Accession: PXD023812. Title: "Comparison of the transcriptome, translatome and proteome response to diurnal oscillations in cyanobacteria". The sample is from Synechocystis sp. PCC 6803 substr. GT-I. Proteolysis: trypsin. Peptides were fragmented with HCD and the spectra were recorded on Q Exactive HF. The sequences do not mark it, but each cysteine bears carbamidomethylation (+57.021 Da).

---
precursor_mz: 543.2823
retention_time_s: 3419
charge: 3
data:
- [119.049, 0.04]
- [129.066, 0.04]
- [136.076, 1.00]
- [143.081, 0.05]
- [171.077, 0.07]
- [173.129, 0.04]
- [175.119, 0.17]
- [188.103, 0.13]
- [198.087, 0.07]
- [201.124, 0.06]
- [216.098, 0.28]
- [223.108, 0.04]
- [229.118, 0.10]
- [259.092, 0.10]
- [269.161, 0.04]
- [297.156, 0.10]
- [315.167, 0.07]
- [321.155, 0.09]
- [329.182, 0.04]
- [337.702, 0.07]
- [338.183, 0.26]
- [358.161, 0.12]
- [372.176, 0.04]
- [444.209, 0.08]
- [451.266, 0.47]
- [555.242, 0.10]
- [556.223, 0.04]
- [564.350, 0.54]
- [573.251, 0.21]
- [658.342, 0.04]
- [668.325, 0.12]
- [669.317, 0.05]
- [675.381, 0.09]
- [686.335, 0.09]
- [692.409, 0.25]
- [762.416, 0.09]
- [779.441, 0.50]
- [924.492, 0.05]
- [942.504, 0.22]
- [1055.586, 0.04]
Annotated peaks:
136.076: immonium Y
173.129: int(TV-CO)
175.119: y1
188.103: a2
198.087: b2-H2O
201.124: int(TV)
216.098: b2
229.118: int(VE)
259.092: int(EE)
297.156: b3-H2O
315.167: b3
321.155: y2-NH3
329.182: int(SQL)
338.183: y2
358.161: int(VEE)
372.176: int(EEI)
444.209: b4
451.266: y3
555.242: b5-H2O
556.223: b5-NH3
564.350: y4
573.251: b5
658.342: a6
668.325: b6-H2O
675.381: y5-NH3
686.335: b6
692.409: y5
762.416: y6-NH3
779.441: y6
924.492: y7-H2O
942.504: y7
1055.586: y8
Putative IDs:
* NTVEEIYSQLIYR	0.99
Mods: none
Calculated monoisotopic mass: 1626.8253 Da
Precursor mass error: -0.2 ppm
Explained intensity: 93%
Bonds covered: 11 of 12
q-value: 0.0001
Protein's organism: Synechocystis sp.
Residues the ladder does not order: N1-T2